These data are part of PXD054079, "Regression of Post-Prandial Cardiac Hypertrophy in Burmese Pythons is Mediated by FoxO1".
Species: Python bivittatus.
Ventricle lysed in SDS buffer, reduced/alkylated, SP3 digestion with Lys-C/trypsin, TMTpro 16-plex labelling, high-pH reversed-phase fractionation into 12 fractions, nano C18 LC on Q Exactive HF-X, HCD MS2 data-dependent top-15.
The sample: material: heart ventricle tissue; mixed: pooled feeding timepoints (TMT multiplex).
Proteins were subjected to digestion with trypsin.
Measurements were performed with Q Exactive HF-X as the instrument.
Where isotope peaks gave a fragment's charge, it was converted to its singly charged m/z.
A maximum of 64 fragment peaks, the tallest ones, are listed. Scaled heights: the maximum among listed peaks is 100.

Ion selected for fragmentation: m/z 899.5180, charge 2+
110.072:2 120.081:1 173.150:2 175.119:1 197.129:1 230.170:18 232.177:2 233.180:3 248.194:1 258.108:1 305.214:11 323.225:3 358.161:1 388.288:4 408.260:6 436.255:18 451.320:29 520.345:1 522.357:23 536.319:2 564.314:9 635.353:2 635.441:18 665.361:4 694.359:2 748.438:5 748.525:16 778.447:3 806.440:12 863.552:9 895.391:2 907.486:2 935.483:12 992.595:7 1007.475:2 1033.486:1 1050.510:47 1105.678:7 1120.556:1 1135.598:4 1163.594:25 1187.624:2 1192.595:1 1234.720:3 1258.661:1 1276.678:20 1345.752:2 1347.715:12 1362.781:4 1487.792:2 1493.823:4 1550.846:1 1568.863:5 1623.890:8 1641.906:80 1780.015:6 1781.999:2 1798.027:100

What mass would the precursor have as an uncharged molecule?
It comes to 1797.021 Da, via (m/z − 1.00728) × 2.

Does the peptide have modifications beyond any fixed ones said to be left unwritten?
Yes, the peptide is modified: a TMTpro tag on the N-terminus and a TMTpro tag on K10.

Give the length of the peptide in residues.
It has 10 residues.

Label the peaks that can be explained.
258.11  internal QE
305.21  intact tag
358.16  internal LED
408.26  a(1)
436.26  b(1)
451.32  y(1)
522.36  y(2)
536.32  a(2)
564.31  b(2)
635.44  y(3)
665.36  a(3)
748.53  y(4)
778.45  a(4)
806.44  b(4)
863.55  y(5)
907.49  a(5)
935.48  b(5)
992.60  y(6)
1033.49  b(6)-NH3
1050.51  b(6)
1105.68  y(7)
1135.60  a(7)
1163.59  b(7)
1234.72  y(8)
1258.66  b(8)-H2O
1276.68  b(8)
1345.75  y(9)-NH3
1347.72  b(9)
1362.78  y(9)
1798.03  precursor

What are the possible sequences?
(+304.21)-MQELEDILAK(+304.21)
Probability: 99%

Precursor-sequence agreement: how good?
The calculated m/z is 899.5174, so the error is +0.6 ppm.

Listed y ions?
y1, y2, y3, y4, y5, y6, y7, y8 and y9.

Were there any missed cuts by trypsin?
No site was missed.

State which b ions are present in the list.
b1, b2, b4, b5, b6, b7, b8 and b9.